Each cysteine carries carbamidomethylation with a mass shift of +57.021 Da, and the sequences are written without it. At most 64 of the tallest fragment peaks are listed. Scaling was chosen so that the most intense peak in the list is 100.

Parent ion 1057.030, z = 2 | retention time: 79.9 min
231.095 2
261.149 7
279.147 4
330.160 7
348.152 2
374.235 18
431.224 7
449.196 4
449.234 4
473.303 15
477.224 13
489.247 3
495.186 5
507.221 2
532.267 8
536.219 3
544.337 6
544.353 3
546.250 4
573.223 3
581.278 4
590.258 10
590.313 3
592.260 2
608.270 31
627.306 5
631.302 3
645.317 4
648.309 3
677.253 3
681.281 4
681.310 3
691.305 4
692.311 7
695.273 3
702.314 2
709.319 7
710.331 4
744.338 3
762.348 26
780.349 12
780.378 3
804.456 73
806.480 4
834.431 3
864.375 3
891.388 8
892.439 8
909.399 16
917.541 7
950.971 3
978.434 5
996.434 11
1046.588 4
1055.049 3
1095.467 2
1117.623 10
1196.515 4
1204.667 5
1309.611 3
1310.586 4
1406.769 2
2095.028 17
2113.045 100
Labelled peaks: [(330.160, "b3+"), (374.235, "y3+"), (431.224, "int PYAV"), (473.303, "y4+"), (495.186, "int DFMT"), (544.353, "y5+"), (590.258, "b5-H2O+"), (608.270, "b5+"), (691.305, "b6-H2O+"), (709.319, "b6+"), (762.348, "b7-H2O+"), (780.349, "b7+"), (804.456, "y7+"), (891.388, "b8-H2O+"), (892.439, "y16++"), (909.399, "b8+"), (917.541, "y8+"), (978.434, "b9-H2O+"), (996.434, "b9+"), (1046.588, "y9+"), (1117.623, "y10+"), (1196.515, "b11+"), (1204.667, "y11+"), (1309.611, "b12+"), (2113.045, "parent+")]
Proposed sequence: TIDFMTAESAEIPYAVLNK
Assignment confidence: firm
Modifications: none; Chemical formula: C95H149N21O31S; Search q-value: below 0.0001; Measured neutral mass: 2112.045 Da; Order not fixed by the main ion series: T1-D3, F4-M5, P13-Y14, L17-K19

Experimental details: Enzyme used for proteolysis: trypsin.